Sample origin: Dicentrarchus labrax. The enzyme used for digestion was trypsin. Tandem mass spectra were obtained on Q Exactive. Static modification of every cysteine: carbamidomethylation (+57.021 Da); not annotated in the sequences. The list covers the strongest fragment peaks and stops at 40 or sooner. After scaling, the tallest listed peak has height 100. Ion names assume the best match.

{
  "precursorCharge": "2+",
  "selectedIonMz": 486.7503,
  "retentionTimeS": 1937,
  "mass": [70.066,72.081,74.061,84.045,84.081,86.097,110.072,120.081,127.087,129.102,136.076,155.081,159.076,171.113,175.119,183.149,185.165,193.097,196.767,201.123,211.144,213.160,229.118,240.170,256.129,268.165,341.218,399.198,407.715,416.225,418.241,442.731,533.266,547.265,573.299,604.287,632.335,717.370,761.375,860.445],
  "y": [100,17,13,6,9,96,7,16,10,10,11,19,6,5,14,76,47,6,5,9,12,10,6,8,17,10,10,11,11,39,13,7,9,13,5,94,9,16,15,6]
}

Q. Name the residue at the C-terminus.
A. Arginine, written R.

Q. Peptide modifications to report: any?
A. Yes. To be listed: oxidation on P7.

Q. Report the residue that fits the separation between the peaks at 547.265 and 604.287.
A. The gap comes to 57.022. The residue that fits is glycine (G), residue mass 57.021.

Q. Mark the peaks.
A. 175.119 = y1, 416.225 = y4, 547.265 = y5, 604.287 = y6, 717.370 = y7, 407.715 = y8++, 159.076 = b2, 256.129 = b3, 399.198 = y4-NH3, 74.061 = a1, 127.087 = int. GP-CO, 155.081 = int. GP, 171.113 = int. IG, 183.149 = int. PI-CO, 211.144 = int. PI, 268.165 = int. GPI, 70.066 = immonium P, 86.097 = immonium L/I

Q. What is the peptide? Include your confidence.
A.
1. TGPIGMP(+15.99)GAR [probable]
Likely interfering peptide: IVEVDSGVR, charge 2, m/z 487.27; its peaks: 213.160 = b2, 418.241 = y4, 533.266 = y5, 632.335 = y6, 761.375 = y7, 860.445 = y8